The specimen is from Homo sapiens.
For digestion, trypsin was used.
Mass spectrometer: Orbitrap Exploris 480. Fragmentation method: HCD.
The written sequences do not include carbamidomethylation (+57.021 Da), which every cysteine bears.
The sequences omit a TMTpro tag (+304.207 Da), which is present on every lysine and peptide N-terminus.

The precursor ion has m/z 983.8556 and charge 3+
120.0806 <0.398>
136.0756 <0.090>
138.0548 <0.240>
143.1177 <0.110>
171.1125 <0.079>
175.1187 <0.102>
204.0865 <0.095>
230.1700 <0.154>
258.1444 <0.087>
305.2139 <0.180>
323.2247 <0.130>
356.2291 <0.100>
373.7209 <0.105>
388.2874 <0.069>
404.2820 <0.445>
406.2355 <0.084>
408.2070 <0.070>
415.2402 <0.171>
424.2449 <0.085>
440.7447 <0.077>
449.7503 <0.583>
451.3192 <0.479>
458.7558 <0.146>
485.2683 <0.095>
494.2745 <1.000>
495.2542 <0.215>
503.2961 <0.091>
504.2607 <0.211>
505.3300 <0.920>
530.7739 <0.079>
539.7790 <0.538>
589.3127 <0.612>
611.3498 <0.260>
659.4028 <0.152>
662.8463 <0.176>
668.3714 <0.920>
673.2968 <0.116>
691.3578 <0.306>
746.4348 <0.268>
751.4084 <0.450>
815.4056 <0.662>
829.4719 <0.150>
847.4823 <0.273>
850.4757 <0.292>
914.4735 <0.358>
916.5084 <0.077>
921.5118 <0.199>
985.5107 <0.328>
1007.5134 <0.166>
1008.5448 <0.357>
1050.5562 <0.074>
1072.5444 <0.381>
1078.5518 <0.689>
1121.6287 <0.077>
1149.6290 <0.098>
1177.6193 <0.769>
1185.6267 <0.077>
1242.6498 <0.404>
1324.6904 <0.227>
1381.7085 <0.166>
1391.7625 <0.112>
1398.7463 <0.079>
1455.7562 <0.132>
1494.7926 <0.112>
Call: VTPGSTCAVFGLGGVGLSAVM[Oxidation]GCK
Probability correct: 99%
Chemical formula: C115[13C]14H215N29[15N]4O38S3
Calculated mass: 2948.5419 Da
Precursor error: +1.0 ppm
Explained intensity: 69%
Bond coverage: 21 of 23
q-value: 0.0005
Residues whose order the peaks leave open: P3-G4, G14-V15
Fragment annotation:
- 668.37: y3
- 505.33: b2
- 1177.62: b9
- 1078.55: b8
- 815.41: y4
- 451.32: y1
- 751.41: y4-CH4SO
- 404.28: b1
- 1242.65: y9
- 120.08: imm F
- 1072.54: y7
- 914.47: y5
- 1008.54: y7-CH4SO
- 985.51: y6
- 691.36: y11-NH3++
- 850.48: y5-CH4SO
- 847.48: b6
- 746.43: b5
- 611.35: y2
- 1324.69: b10
- 921.51: y6-CH4SO
- 305.21: tag ion
- 662.85: y10-NH3++
- 1381.71: b11
- 1007.51: b7
- 659.40: b4
- 829.47: b6-H2O
- 1455.76: y12
- 1391.76: y12-CH4SO
- 1494.79: b12
- 143.12: AV-CO internal
- 1149.63: a9
- 258.14: GLS internal
- 1398.75: y11
- 171.11: AV internal
- 1185.63: y8
- 1121.63: y8-CH4SO
- 1050.56: a8
- 408.21: y4++